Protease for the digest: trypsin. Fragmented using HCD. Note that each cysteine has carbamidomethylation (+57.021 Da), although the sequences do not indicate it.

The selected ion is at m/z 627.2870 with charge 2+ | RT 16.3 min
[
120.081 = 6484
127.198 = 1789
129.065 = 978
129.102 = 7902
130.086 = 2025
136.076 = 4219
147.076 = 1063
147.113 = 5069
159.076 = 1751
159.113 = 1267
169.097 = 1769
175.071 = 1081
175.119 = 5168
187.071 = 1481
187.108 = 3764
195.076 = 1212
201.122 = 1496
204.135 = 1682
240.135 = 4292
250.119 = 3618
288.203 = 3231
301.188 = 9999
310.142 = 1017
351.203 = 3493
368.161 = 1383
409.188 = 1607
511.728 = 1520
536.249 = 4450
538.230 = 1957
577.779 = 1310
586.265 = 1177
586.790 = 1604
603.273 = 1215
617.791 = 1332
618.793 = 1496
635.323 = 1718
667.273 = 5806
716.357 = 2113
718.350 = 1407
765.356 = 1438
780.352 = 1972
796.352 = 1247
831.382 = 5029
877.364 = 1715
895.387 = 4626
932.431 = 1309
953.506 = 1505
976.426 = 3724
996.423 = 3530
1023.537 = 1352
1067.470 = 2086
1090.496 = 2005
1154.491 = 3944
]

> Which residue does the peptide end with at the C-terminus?
Arginine, i.e. R.

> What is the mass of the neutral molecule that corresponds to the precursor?
1252.559 Da, the result of (m/z minus 1.00728) times 2.

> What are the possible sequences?
VSATDIEESM[Oxidation]R
Estimated confidence: near certain, 99%

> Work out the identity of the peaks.
- 159.113: a2
- 169.097: b2-H2O
- 175.119: y1
- 187.108: b2
- 240.135: b3-H2O
- 409.188: y3
- 538.230: y4
- 603.273: y5-CH4SO
- 667.273: y5
- 716.357: b7
- 780.352: y6
- 831.382: y7-CH4SO
- 877.364: y7-H2O
- 895.387: y7
- 932.431: b9
- 996.423: y8
- 1067.470: y9
- 1090.496: y10-CH4SO
- 1154.491: y10